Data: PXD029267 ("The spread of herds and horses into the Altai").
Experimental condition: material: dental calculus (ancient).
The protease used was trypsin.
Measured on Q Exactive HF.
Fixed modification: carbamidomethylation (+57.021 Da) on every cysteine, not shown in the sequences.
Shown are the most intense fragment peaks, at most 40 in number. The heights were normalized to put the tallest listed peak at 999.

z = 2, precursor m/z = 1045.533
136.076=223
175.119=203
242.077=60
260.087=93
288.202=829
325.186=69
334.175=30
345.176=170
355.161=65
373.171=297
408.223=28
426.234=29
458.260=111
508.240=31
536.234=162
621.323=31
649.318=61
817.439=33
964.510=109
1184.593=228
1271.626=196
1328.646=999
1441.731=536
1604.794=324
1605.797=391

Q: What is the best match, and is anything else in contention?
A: {"IDSGLYLGSGYFTAIQ(deam)N(deam)LR": 0.85}

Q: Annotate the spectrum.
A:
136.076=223 imm(Y)
175.119=203 y1
242.077=60 int DSG-H2O
260.087=93 int DSG
288.202=829 y2
325.186=69 ?
334.175=30 int GLY
345.176=170 a4
355.161=65 b4-H2O
373.171=297 b4
408.223=28 ?
426.234=29 ?
458.260=111 ?
508.240=31 ?
536.234=162 ?
621.323=31 a6
649.318=61 b6
817.439=33 y7
964.510=109 y8
1184.593=228 y10
1271.626=196 y11
1328.646=999 y12
1441.731=536 y13
1604.794=324 y14
1605.797=391 y14+i